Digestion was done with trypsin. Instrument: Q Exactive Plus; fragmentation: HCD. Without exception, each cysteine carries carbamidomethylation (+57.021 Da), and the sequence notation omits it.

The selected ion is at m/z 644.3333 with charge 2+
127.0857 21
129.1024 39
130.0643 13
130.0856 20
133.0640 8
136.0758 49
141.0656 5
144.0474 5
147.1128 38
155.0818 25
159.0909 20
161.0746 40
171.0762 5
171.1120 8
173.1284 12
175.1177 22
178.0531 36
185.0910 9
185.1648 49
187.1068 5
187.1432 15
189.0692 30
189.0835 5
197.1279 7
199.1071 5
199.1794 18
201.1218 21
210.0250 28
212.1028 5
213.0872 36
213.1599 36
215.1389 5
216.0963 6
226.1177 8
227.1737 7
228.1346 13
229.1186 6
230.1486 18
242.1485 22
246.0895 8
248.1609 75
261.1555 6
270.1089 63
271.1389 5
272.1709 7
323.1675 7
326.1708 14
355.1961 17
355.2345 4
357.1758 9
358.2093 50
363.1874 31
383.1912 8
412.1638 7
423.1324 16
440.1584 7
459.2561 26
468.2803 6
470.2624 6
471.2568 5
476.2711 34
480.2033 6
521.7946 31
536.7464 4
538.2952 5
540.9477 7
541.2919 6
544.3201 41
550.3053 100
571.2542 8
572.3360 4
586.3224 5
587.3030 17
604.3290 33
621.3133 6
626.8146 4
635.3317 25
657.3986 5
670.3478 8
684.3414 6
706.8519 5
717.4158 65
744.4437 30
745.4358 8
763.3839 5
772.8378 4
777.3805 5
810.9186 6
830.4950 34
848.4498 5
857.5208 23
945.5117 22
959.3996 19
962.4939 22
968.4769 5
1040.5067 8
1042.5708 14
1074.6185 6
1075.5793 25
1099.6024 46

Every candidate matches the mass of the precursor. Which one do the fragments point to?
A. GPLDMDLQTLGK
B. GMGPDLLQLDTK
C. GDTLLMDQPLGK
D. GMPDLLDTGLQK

B
Matched b and y ions stand at 3 for A, 17 for B, 1 for C and 4 for D.

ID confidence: 99%
Ions assigned:
y10²⁺ 550.3053
y2 248.1609
y6 717.4158
int(GPD) 270.1089
y10 1099.6024
a2 161.0746
y1-H2O 129.1024
y1 147.1128
y7 830.4950
y4 476.2711
y5 604.3290
y3 363.1874
y9²⁺ 521.7946
b2 189.0692
precursor-H2O²⁺ 635.3317
y8 945.5117
y1-NH3 130.0856
y2-H2O 230.1486
y5-NH3 587.3030
int(PDL) 326.1708
y9 1042.5708
int(QLD) 357.1758
b6 571.2542
b3 246.0895
int(GPDL) 383.1912
b10 1040.5067
b5-H2O 440.1584
int(DLLQ) 470.2624
b7 684.3414
y10-H2O²⁺ 541.2919
y5-H2O 586.3224
int(LLQ) 355.2345